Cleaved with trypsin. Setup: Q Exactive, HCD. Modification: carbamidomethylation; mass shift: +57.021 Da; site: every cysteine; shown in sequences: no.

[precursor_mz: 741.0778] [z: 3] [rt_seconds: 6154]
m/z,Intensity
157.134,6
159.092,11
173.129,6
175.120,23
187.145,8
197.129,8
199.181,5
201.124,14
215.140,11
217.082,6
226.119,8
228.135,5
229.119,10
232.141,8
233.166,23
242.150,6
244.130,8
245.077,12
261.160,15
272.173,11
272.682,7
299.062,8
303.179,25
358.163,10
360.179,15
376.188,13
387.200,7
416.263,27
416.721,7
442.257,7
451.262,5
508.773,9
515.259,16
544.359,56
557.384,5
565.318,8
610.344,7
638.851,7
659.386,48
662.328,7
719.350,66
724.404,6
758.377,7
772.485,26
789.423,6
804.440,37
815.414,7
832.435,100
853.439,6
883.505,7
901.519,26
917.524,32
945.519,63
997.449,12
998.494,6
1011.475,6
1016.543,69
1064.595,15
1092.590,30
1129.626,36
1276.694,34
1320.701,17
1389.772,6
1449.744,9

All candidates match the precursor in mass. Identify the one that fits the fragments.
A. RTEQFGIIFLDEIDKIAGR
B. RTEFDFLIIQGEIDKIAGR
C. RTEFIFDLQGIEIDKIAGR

Answer: A (RTEQFGIIFLDEIDKIAGR). Ion matches (b and y): 27 for A, 12 for B and 12 for C.

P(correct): 99%
Fragment annotation: 175.120 = y1, 232.141 = y2, 303.179 = y3, 416.263 = y4, 544.359 = y5, 272.682 = y5++, 659.386 = y6, 901.519 = y8, 451.262 = y8++, 1016.543 = y9, 508.773 = y9++, 1129.626 = y10, 565.318 = y10++, 1276.694 = y11, 638.851 = y11++, 1389.772 = y12, 387.200 = b3, 515.259 = b4, 662.328 = b5, 719.350 = b6, 360.179 = b6++, 832.435 = b7, 416.721 = b7++, 945.519 = b8, 1092.590 = b9, 1320.701 = b11, 1449.744 = b12, 883.505 = y8-H2O, 442.257 = y8-H2O++, 815.414 = b7-NH3, 804.440 = a7, 917.524 = a8, 1064.595 = a9, 201.124 = int. LD-CO, 217.082 = int. DE-CO, 229.119 = int. LD, 233.166 = int. IF-CO, 242.150 = int. IAG, 244.130 = int. DK, 245.077 = int. DE, 261.160 = int. IF, 358.163 = int. LDE, 376.188 = int. FLD